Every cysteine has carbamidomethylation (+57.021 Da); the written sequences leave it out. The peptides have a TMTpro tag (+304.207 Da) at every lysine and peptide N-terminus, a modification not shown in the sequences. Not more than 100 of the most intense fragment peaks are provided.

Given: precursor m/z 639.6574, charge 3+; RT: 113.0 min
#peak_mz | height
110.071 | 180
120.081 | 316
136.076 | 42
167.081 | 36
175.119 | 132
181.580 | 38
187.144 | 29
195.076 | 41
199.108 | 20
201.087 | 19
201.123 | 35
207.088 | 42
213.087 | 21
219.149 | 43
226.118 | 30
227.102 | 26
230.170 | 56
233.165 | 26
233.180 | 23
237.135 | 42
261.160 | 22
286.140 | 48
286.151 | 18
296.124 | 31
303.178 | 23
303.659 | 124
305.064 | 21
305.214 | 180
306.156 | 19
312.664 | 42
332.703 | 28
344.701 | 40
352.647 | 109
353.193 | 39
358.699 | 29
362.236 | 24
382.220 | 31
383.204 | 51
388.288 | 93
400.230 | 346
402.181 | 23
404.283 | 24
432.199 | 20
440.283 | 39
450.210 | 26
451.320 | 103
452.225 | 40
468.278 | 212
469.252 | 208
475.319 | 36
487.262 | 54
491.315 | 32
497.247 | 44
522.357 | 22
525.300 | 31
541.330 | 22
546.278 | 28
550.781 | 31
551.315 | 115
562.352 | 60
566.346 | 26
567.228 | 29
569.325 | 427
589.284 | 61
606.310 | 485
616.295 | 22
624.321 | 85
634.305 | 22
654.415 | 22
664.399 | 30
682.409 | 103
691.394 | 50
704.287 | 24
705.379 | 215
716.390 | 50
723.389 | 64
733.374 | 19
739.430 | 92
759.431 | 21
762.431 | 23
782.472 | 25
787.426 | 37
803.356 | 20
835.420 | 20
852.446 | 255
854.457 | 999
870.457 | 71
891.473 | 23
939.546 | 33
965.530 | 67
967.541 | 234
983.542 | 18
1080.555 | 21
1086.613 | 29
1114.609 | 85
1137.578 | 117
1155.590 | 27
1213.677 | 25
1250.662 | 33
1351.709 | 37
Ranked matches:
  YTIGDIFVHS(+79.97)PQR, 99%
Explained intensity: 75% | Bond coverage: 12 of 12 | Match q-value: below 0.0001 | Organism: Homo sapiens | Observed mass: 1915.950 Da
Marked peaks: 110.071 = imm. H | 120.081 = imm. F | 136.076 = imm. Y | 175.119 = y1 | 226.118 = PQ internal | 233.165 = IF-28 internal | 237.135 = VH internal | 261.160 = IF internal | 286.140 = IGD internal | 286.151 = y2-17 | 303.178 = y2 | 303.659 = y5-98^2 | 305.064 = HS(+79.97) internal | 305.214 = cleaved tag | 352.647 = y5^2 | 353.193 = y6-98^2 | 382.220 = y3-18 | 383.204 = y3-17 | 400.230 = y3 | 402.181 = y6^2 | 440.283 = a1 | 468.278 = b1 | 469.252 = y4-98 | 541.330 = a2 | 551.315 = b2-18 | 567.228 = y4 | 569.325 = b2 | 606.310 = y5-98 | 654.415 = a3 | 664.399 = b3-18 | 682.409 = b3 | 704.287 = y5 | 705.379 = y6-98 | 739.430 = b4 | 803.356 = y6 | 852.446 = y7-98 | 854.457 = b5 | 939.546 = a6 | 965.530 = y8-98 | 967.541 = b6 | 1080.555 = y9-98 | 1086.613 = a7 | 1114.609 = b7 | 1137.578 = y10-98 | 1213.677 = b8 | 1250.662 = y11-98 | 1351.709 = y12-98

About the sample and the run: Sample from Homo sapiens. Proteins were digested with trypsin. The mass spectrometer used was Orbitrap Fusion Lumos, with HCD as the fragmentation method.